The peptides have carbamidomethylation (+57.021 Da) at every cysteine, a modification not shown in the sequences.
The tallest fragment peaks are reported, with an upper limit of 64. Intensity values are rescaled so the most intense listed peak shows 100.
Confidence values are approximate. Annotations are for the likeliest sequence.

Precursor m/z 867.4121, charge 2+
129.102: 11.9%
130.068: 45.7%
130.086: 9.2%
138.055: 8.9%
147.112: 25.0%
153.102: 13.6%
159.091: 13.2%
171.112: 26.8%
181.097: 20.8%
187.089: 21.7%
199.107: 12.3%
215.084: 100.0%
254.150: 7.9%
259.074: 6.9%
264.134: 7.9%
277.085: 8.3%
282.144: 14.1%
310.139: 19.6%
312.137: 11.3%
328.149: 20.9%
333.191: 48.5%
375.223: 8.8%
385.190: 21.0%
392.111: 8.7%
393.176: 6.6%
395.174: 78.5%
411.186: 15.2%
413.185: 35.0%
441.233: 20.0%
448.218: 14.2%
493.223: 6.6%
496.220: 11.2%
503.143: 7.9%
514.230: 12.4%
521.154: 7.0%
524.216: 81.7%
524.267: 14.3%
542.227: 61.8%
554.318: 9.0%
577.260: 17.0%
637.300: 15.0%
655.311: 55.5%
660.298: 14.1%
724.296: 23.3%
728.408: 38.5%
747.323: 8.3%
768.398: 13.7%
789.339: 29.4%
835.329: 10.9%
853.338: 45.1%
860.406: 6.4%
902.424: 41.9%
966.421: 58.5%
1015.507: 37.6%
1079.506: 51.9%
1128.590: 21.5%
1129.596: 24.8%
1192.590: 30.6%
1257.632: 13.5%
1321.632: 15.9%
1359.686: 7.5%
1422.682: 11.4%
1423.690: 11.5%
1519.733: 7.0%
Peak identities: b2 (215.084), b5-H2O (524.216), b4-H2O (395.174), b5 (542.227), y7 (966.421), b6 (655.311), y8 (1079.506), y2 (333.191), a1 (130.068), y6 (853.338), y7-CH4SO (902.424), y8-CH4SO (1015.507), b4 (413.185), y9 (1192.590), y6-CH4SO (789.339), PT-CO internal (171.112), y1 (147.112), y9-CH4SO 13C (1129.596), y5 (724.296), a2 (187.089), y9-CH4SO (1128.590), a4 (385.190), PTE internal (328.149), PT-H2O internal (181.097), PTEL internal (441.233), PTE-H2O internal (310.139), y4 (577.260), y10 (1321.632), b6-H2O (637.300), y3 (448.218), y5-CH4SO (660.298), b7 (768.398), y10-CH4SO (1257.632), immonium W (159.091), a5 (514.230), PT internal (199.107), y1-H2O (129.102), y11 13C (1423.690), y11 (1422.682), b3 (312.137), y6-H2O (835.329), y1-NH3 (130.086), PTELL internal (554.318), M[Oxidation]ED internal (392.111), EM[Oxidation] internal (277.085), y12 (1519.733), EM[Oxidation]ED internal (521.154), EM[Oxidation]-H2O internal (259.074)
Proposed sequence: [Delta:H(2)C(2)]-MGPTELLIEM[Oxidation]EDWK (fairly confident)
Calculated monoisotopic mass: 1732.8052 Da
Precursor error: +2.6 ppm
Intensity explained: 88%
Cleavages seen: 12 of 13
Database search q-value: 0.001
Protein: Fibrinogen beta chain (Fgb, Q8K0E8)
Protein's organism: Mus musculus
Observed mass: 1732.810 Da

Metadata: The sample comes from Mus musculus. Proteins from plasma digested with trypsin, peptides fractionated offline (Dionex Ultimate 3000), separated by Easy-nLC 1200 and measured on Orbitrap Exploris 480 or Q Exactive HF; DDA library runs, DIA for samples. Conditions of this sample: material: blood plasma. The protein sample was treated with trypsin for digestion. Fragmentation by HCD.